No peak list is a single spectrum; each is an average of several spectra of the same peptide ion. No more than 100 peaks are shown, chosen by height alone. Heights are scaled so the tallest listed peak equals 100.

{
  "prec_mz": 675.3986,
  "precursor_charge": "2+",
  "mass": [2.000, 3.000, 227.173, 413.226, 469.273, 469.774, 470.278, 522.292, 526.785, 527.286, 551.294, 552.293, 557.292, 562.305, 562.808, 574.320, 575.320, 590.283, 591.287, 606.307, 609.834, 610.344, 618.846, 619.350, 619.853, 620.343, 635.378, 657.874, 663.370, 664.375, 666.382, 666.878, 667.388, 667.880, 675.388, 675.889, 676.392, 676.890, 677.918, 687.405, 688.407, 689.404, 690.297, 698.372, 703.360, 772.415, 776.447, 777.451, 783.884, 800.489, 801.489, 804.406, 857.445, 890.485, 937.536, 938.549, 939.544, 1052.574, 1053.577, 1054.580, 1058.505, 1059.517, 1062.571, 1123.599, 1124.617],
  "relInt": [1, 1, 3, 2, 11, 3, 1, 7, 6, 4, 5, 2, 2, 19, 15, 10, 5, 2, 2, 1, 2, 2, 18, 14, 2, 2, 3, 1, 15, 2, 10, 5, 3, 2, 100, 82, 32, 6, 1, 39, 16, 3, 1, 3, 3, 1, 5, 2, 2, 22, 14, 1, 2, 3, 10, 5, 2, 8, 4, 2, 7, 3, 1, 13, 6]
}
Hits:
1. ILADHILNTALR (confidence 0.99)
Chemical formula: C60H104N18O17; Residues whose order the peaks leave open: T9-A10, L11-R12
Assignments: 227.173 b2; 413.226 b4; 469.273 y8²⁺; 469.774 y8²⁺+i; 470.278 y8²⁺+2i; 526.785 y9²⁺; 527.286 y9²⁺+i; 557.292 y5-NH3; 562.305 y10²⁺; 562.808 y10²⁺+i; 574.320 y5; 575.320 y5+i; 609.834 y11-H2O²⁺; 610.344 y11-NH3²⁺; 618.846 y11²⁺; 619.350 y11²⁺+i; 619.853 y11²⁺+2i; 635.378 a6; 663.370 b6; 664.375 b6+i; 666.382 p-H2O²⁺; 666.878 p-H2O²⁺+i; 667.388 p-H2O²⁺+2i; 667.880 p-H2O²⁺+3i; 675.388 p²⁺; 675.889 p²⁺+i; 676.392 p²⁺+2i; 676.890 p²⁺+3i; 687.405 y6; 688.407 y6+i; 689.404 y6+2i; 776.447 b7; 777.451 b7+i; 800.489 y7; 801.489 y7+i; 890.485 b8; 937.536 y8; 938.549 y8+i; 939.544 y8+2i; 1052.574 y9; 1053.577 y9+i; 1054.580 y9+2i; 1062.571 b10; 1123.599 y10; 1124.617 y10+i

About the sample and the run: Sample from Zea mays. Precursor fragmentation: CID.